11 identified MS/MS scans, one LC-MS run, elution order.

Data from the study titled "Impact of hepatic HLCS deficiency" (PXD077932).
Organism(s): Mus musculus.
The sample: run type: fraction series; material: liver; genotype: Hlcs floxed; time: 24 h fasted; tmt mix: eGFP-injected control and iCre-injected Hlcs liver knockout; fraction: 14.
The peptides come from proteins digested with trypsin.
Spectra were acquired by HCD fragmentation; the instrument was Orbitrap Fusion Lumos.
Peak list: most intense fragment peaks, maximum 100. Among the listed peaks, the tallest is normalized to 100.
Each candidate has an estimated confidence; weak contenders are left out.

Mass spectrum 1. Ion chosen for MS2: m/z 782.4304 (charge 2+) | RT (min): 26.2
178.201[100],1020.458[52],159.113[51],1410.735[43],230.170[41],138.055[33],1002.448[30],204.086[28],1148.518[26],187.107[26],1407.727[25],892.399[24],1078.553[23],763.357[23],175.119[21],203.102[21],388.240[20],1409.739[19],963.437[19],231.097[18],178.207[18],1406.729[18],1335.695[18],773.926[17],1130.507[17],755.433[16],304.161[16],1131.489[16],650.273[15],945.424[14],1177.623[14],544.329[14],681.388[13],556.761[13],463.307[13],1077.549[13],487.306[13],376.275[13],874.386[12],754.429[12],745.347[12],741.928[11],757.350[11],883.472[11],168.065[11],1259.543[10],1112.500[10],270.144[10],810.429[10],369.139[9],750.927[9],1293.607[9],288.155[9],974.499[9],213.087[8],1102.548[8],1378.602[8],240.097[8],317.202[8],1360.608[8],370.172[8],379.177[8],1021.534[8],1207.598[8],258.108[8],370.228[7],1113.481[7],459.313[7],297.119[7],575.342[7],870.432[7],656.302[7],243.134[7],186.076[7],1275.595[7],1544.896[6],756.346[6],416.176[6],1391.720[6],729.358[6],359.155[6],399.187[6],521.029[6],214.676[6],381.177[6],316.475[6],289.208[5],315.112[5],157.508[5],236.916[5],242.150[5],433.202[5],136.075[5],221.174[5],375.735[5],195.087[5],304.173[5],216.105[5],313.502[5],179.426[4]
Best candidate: (tmt)-SAVGHEYQSK(tmt)
Estimated confidence: good
Error: +0.3 ppm
Backbone bonds with an ion: 8 of 9
Protein's organism: Mus musculus
Measured neutral mass: 1562.846 Da
Fragment assignments: 136.075 (imm Y), 230.170 (tag ion), 289.208 (a1), 317.202 (b1), 370.228 (b2-H2O), 376.275 (y1), 388.240 (b2), 459.313 (a3), 463.307 (y2), 487.306 (b3), 544.329 (b4), 681.388 (b5), 754.429 (y4), 810.429 (b6), 883.472 (y5), 1077.549 (y7)

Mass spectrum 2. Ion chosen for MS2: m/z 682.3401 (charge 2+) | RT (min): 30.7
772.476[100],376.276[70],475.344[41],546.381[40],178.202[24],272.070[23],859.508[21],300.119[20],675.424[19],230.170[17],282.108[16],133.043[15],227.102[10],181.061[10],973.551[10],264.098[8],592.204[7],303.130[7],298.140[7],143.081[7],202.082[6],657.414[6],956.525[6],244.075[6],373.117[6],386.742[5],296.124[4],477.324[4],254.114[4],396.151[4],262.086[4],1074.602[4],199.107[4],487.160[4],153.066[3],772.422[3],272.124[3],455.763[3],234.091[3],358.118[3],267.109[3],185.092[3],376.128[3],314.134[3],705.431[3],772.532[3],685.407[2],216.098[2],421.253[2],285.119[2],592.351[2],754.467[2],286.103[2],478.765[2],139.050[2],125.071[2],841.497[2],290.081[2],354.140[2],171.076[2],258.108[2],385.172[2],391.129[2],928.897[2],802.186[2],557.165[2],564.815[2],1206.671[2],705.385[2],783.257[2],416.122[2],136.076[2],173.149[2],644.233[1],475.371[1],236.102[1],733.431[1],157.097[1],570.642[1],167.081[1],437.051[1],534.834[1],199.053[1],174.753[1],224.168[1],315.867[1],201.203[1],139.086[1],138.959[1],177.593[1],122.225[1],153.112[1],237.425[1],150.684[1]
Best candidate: (ac)-SC(cam)TNSPEAVK(tmt)
Estimated confidence: firm
Error: +0.3 ppm
Backbone bonds with an ion: 8 of 9
Protein's organism: Mus musculus
Measured neutral mass: 1362.666 Da
Fragment assignments: 133.043 (imm C(cam)), 157.097 (int(SP-CO)), 167.081 (int(SP-H2O)), 185.092 (int(SP)), 199.107 (int(PE-CO)), 202.082 (int(NS)), 216.098 (int(TN)), 227.102 (int(PE)), 230.170 (tag ion), 262.086 (a2), 272.070 (b2-H2O), 285.119 (int(TNS-H2O)), 290.081 (b2), 296.124 (int(SPE-H2O)), 298.140 (int(PEA)), 303.130 (int(TNS)), 314.134 (int(SPE)), 358.118 (int(C(cam)TN-H2O)), 373.117 (b3-H2O), 376.128 (int(C(cam)TN)), 376.276 (y1), 385.172 (int(SPEA)), 386.742 (y5^2), 391.129 (b3), 421.253 (y6-H2O^2), 475.344 (y2), 478.765 (y7-NH3^2), 487.160 (b4-H2O), 546.381 (y3), 592.204 (b5), 657.414 (y4-H2O), 675.424 (y4), 754.467 (y5-H2O), 772.476 (y5), 841.497 (y6-H2O), 859.508 (y6), 956.525 (y7-NH3), 973.551 (y7), 1074.602 (y8)

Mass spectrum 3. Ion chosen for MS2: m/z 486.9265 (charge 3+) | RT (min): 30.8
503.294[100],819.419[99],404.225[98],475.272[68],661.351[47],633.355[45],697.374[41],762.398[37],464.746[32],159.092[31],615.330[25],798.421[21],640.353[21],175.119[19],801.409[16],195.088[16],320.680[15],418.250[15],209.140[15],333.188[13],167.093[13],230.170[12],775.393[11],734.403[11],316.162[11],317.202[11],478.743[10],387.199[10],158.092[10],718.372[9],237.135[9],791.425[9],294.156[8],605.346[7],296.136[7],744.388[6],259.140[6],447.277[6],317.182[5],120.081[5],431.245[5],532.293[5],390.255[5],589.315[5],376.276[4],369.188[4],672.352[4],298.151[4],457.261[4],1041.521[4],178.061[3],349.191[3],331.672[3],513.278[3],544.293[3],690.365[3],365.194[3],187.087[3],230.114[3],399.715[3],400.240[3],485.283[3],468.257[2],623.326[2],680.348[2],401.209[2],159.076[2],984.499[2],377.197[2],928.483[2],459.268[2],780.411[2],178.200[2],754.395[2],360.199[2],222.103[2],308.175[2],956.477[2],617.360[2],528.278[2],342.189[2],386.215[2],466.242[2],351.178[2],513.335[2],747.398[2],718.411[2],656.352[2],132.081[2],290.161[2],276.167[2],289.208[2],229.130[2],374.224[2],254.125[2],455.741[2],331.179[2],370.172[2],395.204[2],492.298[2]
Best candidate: (tmt)-STGWTGHVAGTR
Estimated confidence: firm
Error: -0.1 ppm
Backbone bonds with an ion: 11 of 11
Protein's organism: Mus musculus
Measured neutral mass: 1457.758 Da
Fragment assignments: 158.092 (y1-NH3), 159.076 (int(TG)), 159.092 (imm W), 167.093 (int(GH-CO)), 175.119 (y1), 195.088 (int(GH)), 209.140 (int(HV-CO)), 230.114 (int(AGT)), 230.170 (tag ion), 237.135 (int(HV)), 259.140 (y2-NH3), 276.167 (y2), 289.208 (a1), 294.156 (int(GHV)), 296.136 (int(TGH)), 316.162 (y3-NH3), 317.202 (b1), 320.680 (y6^2), 333.188 (y3), 349.191 (y7^2), 365.194 (int(GHVA)), 386.215 (y4-H2O), 387.199 (y4-NH3), 390.255 (a2), 395.204 (int(TGHV)), 399.715 (y8^2), 400.240 (b2-H2O), 404.225 (y4), 418.250 (b2), 447.277 (a3), 457.261 (b3-H2O), 475.272 (b3), 478.743 (b7^2), 485.283 (y5-H2O), 503.294 (y5), 528.278 (b8^2), 623.326 (y6-NH3), 633.355 (a4), 640.353 (y6), 661.351 (b4), 680.348 (y7-NH3), 697.374 (y7), 734.403 (a5), 744.388 (b5-H2O), 762.398 (b5), 780.411 (y8-H2O), 791.425 (a6), 798.421 (y8), 801.409 (b6-H2O), 819.419 (b6), 928.483 (a7), 956.477 (b7), 984.499 (y9), 1041.521 (y10)

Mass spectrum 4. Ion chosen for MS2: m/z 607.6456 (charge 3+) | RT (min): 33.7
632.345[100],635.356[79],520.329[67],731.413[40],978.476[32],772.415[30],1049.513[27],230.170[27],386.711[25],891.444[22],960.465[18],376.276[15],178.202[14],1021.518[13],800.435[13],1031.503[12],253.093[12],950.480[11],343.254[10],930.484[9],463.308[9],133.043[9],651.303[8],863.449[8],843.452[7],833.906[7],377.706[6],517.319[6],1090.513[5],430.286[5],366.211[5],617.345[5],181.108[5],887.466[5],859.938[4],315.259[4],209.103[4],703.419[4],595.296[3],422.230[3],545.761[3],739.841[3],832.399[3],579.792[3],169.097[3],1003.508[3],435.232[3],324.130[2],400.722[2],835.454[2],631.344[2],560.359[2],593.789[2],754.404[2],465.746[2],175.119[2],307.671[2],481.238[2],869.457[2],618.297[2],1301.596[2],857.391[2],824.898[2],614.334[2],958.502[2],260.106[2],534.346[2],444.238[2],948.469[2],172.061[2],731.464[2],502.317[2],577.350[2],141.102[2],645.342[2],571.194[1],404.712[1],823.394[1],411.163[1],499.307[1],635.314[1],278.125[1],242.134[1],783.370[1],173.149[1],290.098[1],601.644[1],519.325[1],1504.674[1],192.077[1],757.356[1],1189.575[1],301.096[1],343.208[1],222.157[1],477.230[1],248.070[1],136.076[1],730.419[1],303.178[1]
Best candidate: (tmt)-LSSDVC(cam)SAHDGSK(tmt)
Estimated confidence: firm
Error: +0.5 ppm
Backbone bonds with an ion: 12 of 12
Protein's organism: Mus musculus
Measured neutral mass: 1819.915 Da
Fragment assignments: 133.043 (imm C(cam)), 181.108 (int(AH-CO)), 209.103 (int(AH)), 230.170 (tag ion), 248.070 (int(C(cam)S)), 253.093 (int(HD)), 260.106 (int(VC(cam))), 290.098 (int(SSD)), 315.259 (a1), 324.130 (int(AHD)), 343.254 (b1), 376.276 (y1), 377.706 (y5-H2O^2), 386.711 (y5^2), 411.163 (int(SAHD)), 422.230 (y6^2), 430.286 (b2), 463.308 (y2), 465.746 (y7^2), 499.307 (b3-H2O), 502.317 (y3-H2O), 517.319 (b3), 520.329 (y3), 545.761 (y8^2), 593.789 (b9^2), 595.296 (y9^2), 601.644 (parent-H2O^3), 614.334 (b4-H2O), 617.345 (y4-H2O), 632.345 (b4), 635.356 (y4), 651.303 (b10^2), 703.419 (a5), 731.413 (b5), 739.841 (y12^2), 754.404 (y5-H2O), 772.415 (y5), 843.452 (y6), 863.449 (a6), 891.444 (b6), 930.484 (y7), 950.480 (a7), 960.465 (b7-H2O), 978.476 (b7), 1021.518 (a8), 1031.503 (b8-H2O), 1049.513 (b8), 1090.513 (y8), 1189.575 (y9), 1301.596 (b10)

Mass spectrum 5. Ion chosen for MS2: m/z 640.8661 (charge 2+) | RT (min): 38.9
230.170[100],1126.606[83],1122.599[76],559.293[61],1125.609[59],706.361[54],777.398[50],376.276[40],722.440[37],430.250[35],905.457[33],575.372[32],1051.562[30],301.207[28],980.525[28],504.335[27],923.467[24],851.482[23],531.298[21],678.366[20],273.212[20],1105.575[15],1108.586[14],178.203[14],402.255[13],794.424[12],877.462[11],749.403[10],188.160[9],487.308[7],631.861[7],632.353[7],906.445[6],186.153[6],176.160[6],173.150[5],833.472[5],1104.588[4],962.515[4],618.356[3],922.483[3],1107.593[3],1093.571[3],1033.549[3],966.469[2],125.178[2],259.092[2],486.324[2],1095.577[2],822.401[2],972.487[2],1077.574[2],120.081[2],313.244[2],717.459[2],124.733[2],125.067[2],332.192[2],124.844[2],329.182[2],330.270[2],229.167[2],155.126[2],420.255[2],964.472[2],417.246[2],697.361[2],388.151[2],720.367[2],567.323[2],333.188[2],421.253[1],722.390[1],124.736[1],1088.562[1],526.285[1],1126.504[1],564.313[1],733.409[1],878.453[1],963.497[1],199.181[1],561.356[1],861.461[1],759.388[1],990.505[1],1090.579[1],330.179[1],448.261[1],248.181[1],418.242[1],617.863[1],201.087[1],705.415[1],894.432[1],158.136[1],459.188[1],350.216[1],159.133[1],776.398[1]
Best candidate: (tmt)-AEEFAQK(tmt)
Estimated confidence: firm
Error: -0.1 ppm
Backbone bonds with an ion: 6 of 6
Protein's organism: Mus musculus
Measured neutral mass: 1279.718 Da
Fragment assignments: 120.081 (imm F), 230.170 (tag ion), 259.092 (int(EE)), 273.212 (a1), 301.207 (b1), 376.276 (y1), 402.255 (a2), 430.250 (b2), 486.324 (y2-H2O), 487.308 (y2-NH3), 504.335 (y2), 531.298 (a3), 559.293 (b3), 575.372 (y3), 631.861 (parent-H2O^2), 632.353 (parent-NH3^2), 678.366 (a4), 705.415 (y4-NH3), 706.361 (b4), 722.440 (y4), 749.403 (a5), 759.388 (b5-H2O), 777.398 (b5), 833.472 (y5-H2O), 851.482 (y5), 877.462 (a6), 905.457 (b6), 962.515 (y6-H2O), 963.497 (y6-NH3), 980.525 (y6)

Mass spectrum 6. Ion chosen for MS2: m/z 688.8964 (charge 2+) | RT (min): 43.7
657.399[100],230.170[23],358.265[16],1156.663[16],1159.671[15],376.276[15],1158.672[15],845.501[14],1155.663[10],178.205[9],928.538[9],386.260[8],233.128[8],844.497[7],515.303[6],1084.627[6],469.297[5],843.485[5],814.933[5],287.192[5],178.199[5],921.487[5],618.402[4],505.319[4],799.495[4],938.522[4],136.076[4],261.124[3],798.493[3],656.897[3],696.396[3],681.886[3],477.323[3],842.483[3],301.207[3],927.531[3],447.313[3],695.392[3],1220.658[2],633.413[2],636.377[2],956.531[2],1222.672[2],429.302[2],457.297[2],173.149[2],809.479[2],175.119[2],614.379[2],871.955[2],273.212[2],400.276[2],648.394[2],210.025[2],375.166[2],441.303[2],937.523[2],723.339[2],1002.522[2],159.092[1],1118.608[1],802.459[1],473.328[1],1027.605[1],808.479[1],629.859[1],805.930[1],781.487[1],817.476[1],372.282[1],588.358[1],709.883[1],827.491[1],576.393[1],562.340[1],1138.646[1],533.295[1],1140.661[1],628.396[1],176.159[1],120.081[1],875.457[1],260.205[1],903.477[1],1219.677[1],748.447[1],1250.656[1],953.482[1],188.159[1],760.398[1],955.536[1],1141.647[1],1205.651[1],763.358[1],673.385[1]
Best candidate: (tmt)-GVM(ox)PELEK(tmt)
Estimated confidence: good
Error: -0.3 ppm
Backbone bonds with an ion: 6 of 7
Protein's organism: Mus musculus
Measured neutral mass: 1375.778 Da
Fragment assignments: 230.170 (tag ion), 287.192 (b1), 358.265 (a2), 376.276 (y1), 386.260 (b2), 469.297 (b3-CH4SO), 505.319 (y2), 533.295 (b3), 618.402 (y3), 656.897 (parent-CH4SO^2), 695.392 (b5-CH4SO), 808.479 (b6-CH4SO), 844.497 (y5), 927.531 (y6-CH4SO), 937.523 (b7-CH4SO)

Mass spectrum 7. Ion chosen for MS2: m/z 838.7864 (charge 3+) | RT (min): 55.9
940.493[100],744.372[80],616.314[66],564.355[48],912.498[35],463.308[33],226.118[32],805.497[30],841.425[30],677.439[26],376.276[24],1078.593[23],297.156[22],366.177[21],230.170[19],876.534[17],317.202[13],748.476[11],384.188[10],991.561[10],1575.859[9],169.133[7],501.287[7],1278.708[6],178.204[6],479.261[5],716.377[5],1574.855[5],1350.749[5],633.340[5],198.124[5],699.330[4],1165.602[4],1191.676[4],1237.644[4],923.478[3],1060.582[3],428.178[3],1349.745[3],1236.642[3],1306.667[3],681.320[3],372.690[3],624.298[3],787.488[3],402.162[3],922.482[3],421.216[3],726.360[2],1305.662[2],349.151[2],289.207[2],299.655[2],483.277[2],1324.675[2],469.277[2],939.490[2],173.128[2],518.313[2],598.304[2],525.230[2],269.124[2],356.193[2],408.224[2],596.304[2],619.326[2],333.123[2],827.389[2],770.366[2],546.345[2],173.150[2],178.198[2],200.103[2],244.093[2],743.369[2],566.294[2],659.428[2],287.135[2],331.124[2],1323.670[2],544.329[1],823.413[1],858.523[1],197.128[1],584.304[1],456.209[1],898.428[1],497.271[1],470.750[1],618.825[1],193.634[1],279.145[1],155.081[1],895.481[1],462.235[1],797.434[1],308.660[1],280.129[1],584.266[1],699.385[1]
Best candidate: (tmt)-SPSDQPVPQASISDAGALTSK(tmt)
Estimated confidence: firm
Error: -0.2 ppm
Backbone bonds with an ion: 18 of 20
Protein's organism: Mus musculus
Measured neutral mass: 2513.337 Da
Fragment assignments: 169.133 (int(PV-CO)), 197.128 (int(PV)), 198.124 (int(QP-CO)), 200.103 (int(QA)), 226.118 (int(QP)), 230.170 (tag ion), 244.093 (int(DQ)), 269.124 (int(QAS-H2O)), 287.135 (int(QAS)), 289.207 (a1), 297.156 (int(PQA)), 317.202 (b1), 331.124 (int(SDQ)), 376.276 (y1), 384.188 (int(PQAS)), 428.178 (int(PSDQ)), 463.308 (y2), 483.277 (b3-H2O), 497.271 (int(PQASI)), 501.287 (b3), 525.230 (int(PSDQP)), 546.345 (y3-H2O), 564.355 (y3), 584.304 (int(PQASIS)), 598.304 (b4-H2O), 616.314 (b4), 624.298 (int(PSDQPV)), 659.428 (y4-H2O), 677.439 (y4), 716.377 (a5), 726.360 (b5-H2O), 744.372 (b5), 748.476 (y5), 787.488 (y6-H2O), 805.497 (y6), 823.413 (b6-H2O), 841.425 (b6), 858.523 (y7-H2O), 876.534 (y7), 912.498 (a7), 922.482 (b7-H2O), 940.493 (b7), 991.561 (y8), 1060.582 (y9-H2O), 1078.593 (y9), 1165.602 (b9), 1191.676 (y10), 1236.642 (b10), 1237.644 (b10 13C), 1278.708 (y11), 1305.662 (b11-H2O), 1306.667 (b11-H2O 13C), 1323.670 (b11), 1324.675 (b11 13C), 1349.745 (y12), 1350.749 (y12 13C), 1574.855 (y14), 1575.859 (y14 13C)

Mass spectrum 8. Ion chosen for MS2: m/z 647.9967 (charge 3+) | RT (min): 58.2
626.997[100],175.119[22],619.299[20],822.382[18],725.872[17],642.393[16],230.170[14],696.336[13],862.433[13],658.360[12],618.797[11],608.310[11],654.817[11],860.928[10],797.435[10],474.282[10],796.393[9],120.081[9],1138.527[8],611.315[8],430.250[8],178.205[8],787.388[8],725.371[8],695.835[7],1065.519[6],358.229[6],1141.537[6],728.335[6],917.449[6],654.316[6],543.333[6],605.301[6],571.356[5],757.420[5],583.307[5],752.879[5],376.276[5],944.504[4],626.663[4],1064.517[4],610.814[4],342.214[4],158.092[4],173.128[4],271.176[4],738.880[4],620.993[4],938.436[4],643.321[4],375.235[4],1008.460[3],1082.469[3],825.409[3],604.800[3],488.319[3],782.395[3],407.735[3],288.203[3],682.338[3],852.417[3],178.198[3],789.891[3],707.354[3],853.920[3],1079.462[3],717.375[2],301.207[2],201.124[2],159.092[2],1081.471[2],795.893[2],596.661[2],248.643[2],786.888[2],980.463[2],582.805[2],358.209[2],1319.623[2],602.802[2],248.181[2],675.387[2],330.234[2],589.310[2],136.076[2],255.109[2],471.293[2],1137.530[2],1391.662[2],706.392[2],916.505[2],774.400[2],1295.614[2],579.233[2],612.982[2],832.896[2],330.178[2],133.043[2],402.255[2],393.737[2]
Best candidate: (tmt)-AELDRFC(cam)DAM(ox)ISIR
Estimated confidence: firm
Error: +1.6 ppm
Backbone bonds with an ion: 11 of 13
Protein's organism: Mus musculus
Measured neutral mass: 1940.968 Da
Fragment assignments: 120.081 (imm F), 133.043 (imm C(cam)), 158.092 (y1-NH3), 175.119 (y1), 230.170 (tag ion), 271.176 (y2-NH3), 288.203 (y2), 301.207 (b1), 358.209 (y3-NH3), 375.235 (y3), 402.255 (a2), 407.735 (b5^2), 430.250 (b2), 471.293 (y4-NH3), 488.319 (y4), 543.333 (b3), 571.356 (y5-CH4SO), 618.797 (b8^2), 626.663 (parent-CH4SO^3), 642.393 (y6-CH4SO), 654.316 (b9^2), 658.360 (b4), 706.392 (y6), 757.420 (y7-CH4SO), 797.435 (b5-NH3), 917.449 (y8-CH4SO), 944.504 (b6-NH3), 1064.517 (y9-CH4SO)

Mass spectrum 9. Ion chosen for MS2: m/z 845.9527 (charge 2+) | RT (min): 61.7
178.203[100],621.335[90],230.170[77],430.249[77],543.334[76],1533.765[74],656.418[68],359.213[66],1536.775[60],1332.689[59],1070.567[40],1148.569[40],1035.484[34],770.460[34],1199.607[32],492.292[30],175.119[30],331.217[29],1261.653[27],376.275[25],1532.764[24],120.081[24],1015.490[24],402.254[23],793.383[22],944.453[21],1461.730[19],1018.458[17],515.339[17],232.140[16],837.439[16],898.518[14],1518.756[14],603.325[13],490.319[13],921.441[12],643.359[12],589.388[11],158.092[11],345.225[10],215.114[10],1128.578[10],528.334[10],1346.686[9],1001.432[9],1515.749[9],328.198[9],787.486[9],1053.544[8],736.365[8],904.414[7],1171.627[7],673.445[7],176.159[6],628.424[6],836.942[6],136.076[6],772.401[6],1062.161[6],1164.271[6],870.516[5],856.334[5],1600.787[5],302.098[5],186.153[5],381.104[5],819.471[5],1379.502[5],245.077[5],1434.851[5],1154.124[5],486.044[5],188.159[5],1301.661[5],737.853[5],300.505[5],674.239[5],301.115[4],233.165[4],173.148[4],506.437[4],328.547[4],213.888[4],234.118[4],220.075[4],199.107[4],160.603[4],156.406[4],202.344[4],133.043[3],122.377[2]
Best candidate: (tmt)-EALLNQGDEFLGR
Estimated confidence: firm
Error: +1.2 ppm
Backbone bonds with an ion: 12 of 12
Protein's organism: Mus musculus
Measured neutral mass: 1689.891 Da
Fragment assignments: 120.081 (imm F), 158.092 (y1-NH3), 175.119 (y1), 215.114 (y2-NH3), 230.170 (tag ion), 232.140 (y2), 245.077 (int(DE)), 301.115 (int(QGD)), 302.098 (int(GDE)), 328.198 (y3-NH3), 331.217 (a1), 345.225 (y3), 359.213 (b1), 402.254 (a2), 430.249 (b2), 492.292 (y4), 515.339 (a3), 543.334 (b3), 603.325 (y5-H2O), 621.335 (y5), 628.424 (a4), 656.418 (b4), 736.365 (y6), 770.460 (b5), 793.383 (y7), 836.942 (parent-H2O^2), 837.439 (parent-NH3^2), 898.518 (b6), 904.414 (y8-NH3), 921.441 (y8), 1018.458 (y9-NH3), 1035.484 (y9), 1053.544 (b8-NH3), 1070.567 (b8), 1148.569 (y10), 1199.607 (b9), 1261.653 (y11), 1332.689 (y12), 1346.686 (b10)

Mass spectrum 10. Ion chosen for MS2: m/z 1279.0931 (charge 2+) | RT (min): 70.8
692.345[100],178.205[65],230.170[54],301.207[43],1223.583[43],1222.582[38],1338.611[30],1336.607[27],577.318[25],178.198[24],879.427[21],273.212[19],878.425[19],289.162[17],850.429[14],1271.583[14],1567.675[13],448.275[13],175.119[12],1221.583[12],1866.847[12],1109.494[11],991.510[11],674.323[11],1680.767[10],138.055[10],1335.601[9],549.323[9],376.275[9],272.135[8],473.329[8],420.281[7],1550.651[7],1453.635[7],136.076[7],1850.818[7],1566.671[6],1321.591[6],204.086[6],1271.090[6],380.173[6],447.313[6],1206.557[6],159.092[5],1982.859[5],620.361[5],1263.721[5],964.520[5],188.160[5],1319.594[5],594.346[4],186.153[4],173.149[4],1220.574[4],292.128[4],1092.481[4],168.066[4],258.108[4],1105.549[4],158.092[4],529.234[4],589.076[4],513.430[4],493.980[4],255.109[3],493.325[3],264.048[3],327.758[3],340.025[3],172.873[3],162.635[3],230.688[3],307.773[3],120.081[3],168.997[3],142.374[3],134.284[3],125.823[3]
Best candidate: (tmt)-AFEDWLNDDLGSYQGAQENR
Estimated confidence: firm
Error: -0.1 ppm
Backbone bonds with an ion: 13 of 19
Protein's organism: Mus musculus
Measured neutral mass: 2556.172 Da
Fragment assignments: 120.081 (imm F), 136.076 (imm Y), 158.092 (y1-NH3), 159.092 (imm W), 175.119 (y1), 230.170 (tag ion), 258.108 (int(QE)), 272.135 (y2-NH3), 273.212 (a1), 289.162 (y2), 292.128 (int(YQ)), 301.207 (b1), 420.281 (a2), 448.275 (b2), 529.234 (y4-NH3), 549.323 (a3), 577.318 (b3), 674.323 (y6), 692.345 (b4), 850.429 (a5), 878.425 (b5), 879.427 (b5 13C), 991.510 (b6), 1092.481 (y10-NH3), 1105.549 (b7), 1109.494 (y10), 1220.574 (b8), 1222.582 (y11), 1223.583 (y11 13C), 1319.594 (y12-H2O), 1335.601 (b9), 1566.671 (y14), 1866.847 (b14-NH3)

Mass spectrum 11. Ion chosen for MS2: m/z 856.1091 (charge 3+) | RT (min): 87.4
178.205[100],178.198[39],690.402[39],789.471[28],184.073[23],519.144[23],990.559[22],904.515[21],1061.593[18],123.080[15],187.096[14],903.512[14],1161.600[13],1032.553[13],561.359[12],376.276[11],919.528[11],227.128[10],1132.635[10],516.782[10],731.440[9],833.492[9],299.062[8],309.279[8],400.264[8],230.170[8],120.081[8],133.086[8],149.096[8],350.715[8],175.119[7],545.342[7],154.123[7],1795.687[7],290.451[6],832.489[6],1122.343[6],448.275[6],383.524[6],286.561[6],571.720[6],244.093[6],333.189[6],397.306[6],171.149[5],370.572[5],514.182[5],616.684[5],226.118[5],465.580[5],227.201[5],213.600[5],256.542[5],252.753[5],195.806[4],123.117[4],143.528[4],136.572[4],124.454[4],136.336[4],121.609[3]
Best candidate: (tmt)-AFLEVNEEGSEAAASTSVVITGR
Estimated confidence: firm
Error: -2.7 ppm
Backbone bonds with an ion: 16 of 22
Protein's organism: Mus musculus
Measured neutral mass: 2565.305 Da
Fragment assignments: 120.081 (imm F), 175.119 (y1), 230.170 (tag ion), 333.189 (y3), 448.275 (b2), 545.342 (y5), 561.359 (b3), 690.402 (b4), 731.440 (y7), 789.471 (b5), 832.489 (y8), 903.512 (b6), 919.528 (y9), 990.559 (y10), 1032.553 (b7), 1061.593 (y11), 1132.635 (y12), 1161.600 (b8)